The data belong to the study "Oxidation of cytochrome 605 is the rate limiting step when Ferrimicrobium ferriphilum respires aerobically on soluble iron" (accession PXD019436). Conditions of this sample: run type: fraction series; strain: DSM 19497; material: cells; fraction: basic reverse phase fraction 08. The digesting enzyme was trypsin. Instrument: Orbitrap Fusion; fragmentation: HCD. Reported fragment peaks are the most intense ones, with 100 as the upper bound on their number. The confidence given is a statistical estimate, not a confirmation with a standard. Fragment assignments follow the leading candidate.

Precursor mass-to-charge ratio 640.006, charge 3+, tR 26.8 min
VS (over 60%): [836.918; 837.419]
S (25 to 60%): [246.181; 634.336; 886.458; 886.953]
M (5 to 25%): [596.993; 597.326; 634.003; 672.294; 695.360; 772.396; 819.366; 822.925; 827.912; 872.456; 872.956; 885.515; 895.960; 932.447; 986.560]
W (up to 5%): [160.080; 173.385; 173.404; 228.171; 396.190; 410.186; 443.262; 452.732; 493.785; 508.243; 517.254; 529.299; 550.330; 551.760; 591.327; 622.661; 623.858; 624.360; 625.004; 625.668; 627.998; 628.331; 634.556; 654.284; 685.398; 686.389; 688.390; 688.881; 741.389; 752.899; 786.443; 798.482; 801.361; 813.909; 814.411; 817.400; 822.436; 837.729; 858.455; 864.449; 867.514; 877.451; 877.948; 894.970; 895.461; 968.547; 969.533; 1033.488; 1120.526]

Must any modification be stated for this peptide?
The answer is no.

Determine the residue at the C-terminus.
Lysine (K).

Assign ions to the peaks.
y2 +VK 246.181, y5 +PGE 529.299, y6 +R 685.398, y7 +I 798.482, y8 +S 885.515, y8++ 443.262, y9 +T 986.560, y9++ 493.785, y10++ +L 550.330, y11++ +F 623.858, y13++ +EE 752.899, y15+++ +QR 596.993, b5 672.294, b6 +F 819.366, b6++ 410.186, b7 +L 932.447, b8 +T 1033.488, b8++ 517.254, b9 +S 1120.526, b11++ +IR 695.360, b13++ +PG 772.396, b14++ +E 836.918, b15++ +V 886.458, y2-H2O 228.171, y9-H2O 968.547, y9-NH3 969.533, y14-NH3++ 822.436, b5-H2O 654.284, b8-H2O++ 508.243, b9-H2O++ 551.760, b14-H2O++ 827.912, b15-H2O++ 877.451, p-H2O+++ 634.003, p-NH3+++ 634.336, y15+++ isotope 597.326, y11++ isotope 624.360, b14++ isotope 837.419, b15++ isotope 886.953

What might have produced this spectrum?
EQREEFLTSIRPGEVK, probability 0.99